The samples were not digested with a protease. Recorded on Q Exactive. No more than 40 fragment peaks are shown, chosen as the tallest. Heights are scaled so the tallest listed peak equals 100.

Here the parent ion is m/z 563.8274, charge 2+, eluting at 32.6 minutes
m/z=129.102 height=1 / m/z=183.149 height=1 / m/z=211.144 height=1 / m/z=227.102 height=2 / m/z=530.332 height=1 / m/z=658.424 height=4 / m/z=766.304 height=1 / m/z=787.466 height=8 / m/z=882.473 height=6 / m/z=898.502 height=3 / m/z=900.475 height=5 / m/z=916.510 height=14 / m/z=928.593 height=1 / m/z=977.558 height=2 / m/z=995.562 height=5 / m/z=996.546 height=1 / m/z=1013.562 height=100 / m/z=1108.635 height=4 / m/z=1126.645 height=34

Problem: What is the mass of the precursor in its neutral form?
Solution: 1125.640 Da = 2 × (m/z − 1.00728).

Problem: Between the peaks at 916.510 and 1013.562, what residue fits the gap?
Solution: That is a gap of 97.052, so it matches proline (P) (residue mass 97.053).

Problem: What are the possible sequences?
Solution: IPEEKRLEL [99%]

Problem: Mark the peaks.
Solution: [(1013.56, "y8"), (1126.65, "parent"), (916.51, "y7"), (787.47, "y6"), (658.42, "y5"), (898.50, "y7-H2O"), (227.10, "int PE"), (183.15, "a2"), (530.33, "y4"), (211.14, "b2")]

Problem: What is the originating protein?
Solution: Aminopeptidase O (AOPEP, Q8N6M6), residues 634 to 642.